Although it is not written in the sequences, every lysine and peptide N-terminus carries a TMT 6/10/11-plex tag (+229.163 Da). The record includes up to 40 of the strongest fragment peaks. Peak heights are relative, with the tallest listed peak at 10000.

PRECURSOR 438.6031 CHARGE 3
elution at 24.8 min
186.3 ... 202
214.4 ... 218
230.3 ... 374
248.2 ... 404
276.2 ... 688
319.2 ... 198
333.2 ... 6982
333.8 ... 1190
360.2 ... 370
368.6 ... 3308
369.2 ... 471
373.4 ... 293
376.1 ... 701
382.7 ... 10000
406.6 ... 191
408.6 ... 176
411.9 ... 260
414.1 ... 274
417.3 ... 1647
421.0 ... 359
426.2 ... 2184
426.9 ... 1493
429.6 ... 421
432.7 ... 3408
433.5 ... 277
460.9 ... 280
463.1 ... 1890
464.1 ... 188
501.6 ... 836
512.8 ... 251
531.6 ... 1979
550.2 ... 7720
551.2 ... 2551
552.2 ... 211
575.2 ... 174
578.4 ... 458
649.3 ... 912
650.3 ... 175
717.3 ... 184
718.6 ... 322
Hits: {"IAHNVSSK": 0.99}
Molecular formula: C52[13C]8H102N14[15N]2O16
Calculated monoisotopic mass: 1312.7869 Da
Precursor error: +0.4 ppm
Matched intensity: 67%
Bond coverage: 5 of 7
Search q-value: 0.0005
Protein: Large ribosomal subunit protein eL32 (RPL32, P62910)
Precursor neutral mass: 1312.787 Da
Residues the ladder does not order: I1-A2, H3-N4
Peak assignments:
y1 376.1
y2 463.1
y3 550.2
y4 649.3
b2 414.1
b4 2+ 333.2
b5 2+ 382.7
b6 2+ 426.2
b6-H2O 2+ 417.3
precursor-H2O 3+ 432.7
y2 iso1 464.1
y4 iso1 650.3

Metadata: The analysed material came from Homo sapiens. The protease used was trypsin. The instrument was Orbitrap Fusion Lumos, and the fragmentation method was CID. The fragment scans are low resolution (about ±0.5 m/z).